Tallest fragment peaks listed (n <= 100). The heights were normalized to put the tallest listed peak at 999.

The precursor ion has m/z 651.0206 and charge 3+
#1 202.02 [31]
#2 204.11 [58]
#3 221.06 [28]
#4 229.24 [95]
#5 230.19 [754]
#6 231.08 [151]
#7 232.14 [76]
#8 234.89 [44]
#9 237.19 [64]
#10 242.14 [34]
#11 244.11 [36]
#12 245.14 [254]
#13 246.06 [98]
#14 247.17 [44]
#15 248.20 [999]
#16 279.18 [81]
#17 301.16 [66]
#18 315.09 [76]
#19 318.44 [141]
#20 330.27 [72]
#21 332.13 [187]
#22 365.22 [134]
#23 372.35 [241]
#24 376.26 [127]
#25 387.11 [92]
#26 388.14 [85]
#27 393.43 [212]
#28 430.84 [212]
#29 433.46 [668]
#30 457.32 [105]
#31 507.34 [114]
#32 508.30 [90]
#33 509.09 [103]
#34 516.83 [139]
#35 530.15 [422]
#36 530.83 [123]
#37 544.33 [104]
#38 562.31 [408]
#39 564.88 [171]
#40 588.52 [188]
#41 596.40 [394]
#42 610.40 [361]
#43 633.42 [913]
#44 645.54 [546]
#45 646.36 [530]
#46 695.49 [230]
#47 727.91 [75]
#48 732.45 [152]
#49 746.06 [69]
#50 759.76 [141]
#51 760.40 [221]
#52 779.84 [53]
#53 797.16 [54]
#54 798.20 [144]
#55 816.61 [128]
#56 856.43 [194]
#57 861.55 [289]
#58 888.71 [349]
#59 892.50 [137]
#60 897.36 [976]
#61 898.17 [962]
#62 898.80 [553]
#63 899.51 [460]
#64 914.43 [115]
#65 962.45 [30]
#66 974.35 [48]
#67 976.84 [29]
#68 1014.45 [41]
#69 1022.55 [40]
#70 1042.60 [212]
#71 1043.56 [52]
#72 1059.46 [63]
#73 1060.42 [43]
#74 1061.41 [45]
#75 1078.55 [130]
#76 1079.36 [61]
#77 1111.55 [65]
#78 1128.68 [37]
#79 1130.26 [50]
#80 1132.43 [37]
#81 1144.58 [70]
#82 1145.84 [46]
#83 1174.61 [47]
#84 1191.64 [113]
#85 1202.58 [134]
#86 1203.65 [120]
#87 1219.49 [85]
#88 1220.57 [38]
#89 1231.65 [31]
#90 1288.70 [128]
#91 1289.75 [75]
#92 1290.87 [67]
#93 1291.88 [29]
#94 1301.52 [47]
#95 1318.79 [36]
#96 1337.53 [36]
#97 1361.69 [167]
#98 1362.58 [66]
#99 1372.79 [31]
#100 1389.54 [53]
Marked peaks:
ion	m/z
b3 2+	332.13
a1	365.22
y1	376.26
b1	393.43
y2	433.46
b2	507.34
b7 2+	530.15
y3-H2O	544.33
y3	562.31
y9 2+	596.40
b8 2+	610.40
y4	633.42
b10 2+	695.49
y5	732.45
b11 2+	759.76
b4	760.40
b5-NH3	856.43
y6	892.50
b7	1059.46
b7 M+1	1060.42
y8	1078.55
y8 M+1	1079.36
y9	1191.64
b8	1219.49
b8 M+1	1220.57
y10	1288.70
y10 M+1	1289.75
b9	1318.79
Call: (+229.16)-YNRPLGEC(+57.02)VAEGK(+229.16)
Confidence: secure, 99%
Other candidates: none
Elemental formula: C79[13C]8H141N21[15N]2O25S
Precursor error: +0.0 ppm
Intensity explained: 34%
Bonds covered: 11 of 12
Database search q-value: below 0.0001
Protein: Receptor tyrosine-protein kinase erbB-3 (Erbb3, Q61526)
Taxon: Mus musculus
Observed mass: 1950.040 Da
Order not shown by the fragments: G6-E7

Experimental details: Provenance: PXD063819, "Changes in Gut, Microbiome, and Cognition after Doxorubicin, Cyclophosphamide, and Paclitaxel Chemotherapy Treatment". Organism(s): Mus musculus. Protease used: trypsin. MS used: Orbitrap Eclipse. Fragments were measured at unit resolution, so match them within 0.5 m/z.